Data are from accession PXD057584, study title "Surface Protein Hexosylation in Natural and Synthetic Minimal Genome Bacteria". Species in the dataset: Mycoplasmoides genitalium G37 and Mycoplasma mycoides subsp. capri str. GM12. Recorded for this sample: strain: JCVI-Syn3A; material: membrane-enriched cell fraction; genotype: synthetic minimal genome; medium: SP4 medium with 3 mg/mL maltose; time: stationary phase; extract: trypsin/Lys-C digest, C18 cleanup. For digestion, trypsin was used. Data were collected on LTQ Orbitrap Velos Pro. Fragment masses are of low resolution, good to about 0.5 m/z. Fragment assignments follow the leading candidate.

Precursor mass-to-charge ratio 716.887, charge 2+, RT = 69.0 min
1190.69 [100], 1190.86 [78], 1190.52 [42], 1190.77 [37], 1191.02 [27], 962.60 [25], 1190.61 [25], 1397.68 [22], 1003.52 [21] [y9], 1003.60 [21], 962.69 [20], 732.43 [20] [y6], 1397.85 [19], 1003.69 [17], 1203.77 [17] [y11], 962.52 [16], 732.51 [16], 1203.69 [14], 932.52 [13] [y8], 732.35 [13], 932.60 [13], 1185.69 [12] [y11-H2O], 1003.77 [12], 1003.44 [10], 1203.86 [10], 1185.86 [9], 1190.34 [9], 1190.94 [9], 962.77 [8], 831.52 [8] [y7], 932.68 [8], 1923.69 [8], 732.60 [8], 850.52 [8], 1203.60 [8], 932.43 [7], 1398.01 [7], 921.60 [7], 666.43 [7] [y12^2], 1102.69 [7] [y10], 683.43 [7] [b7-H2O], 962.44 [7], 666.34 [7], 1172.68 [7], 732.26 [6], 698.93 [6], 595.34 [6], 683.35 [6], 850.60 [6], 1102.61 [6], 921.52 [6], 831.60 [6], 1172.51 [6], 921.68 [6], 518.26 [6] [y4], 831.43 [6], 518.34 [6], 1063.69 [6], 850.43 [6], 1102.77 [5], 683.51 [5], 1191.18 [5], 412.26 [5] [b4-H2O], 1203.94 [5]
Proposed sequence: TQTVATVTLDDIR (strong)
Modifications: none; Formula: C60H105N17O23; Theoretical neutral mass: 1431.7569 Da; Intensity explained: 14%; Cleavages seen: 8 of 12; Residues the ladder does not order: T8-L9, D10-R13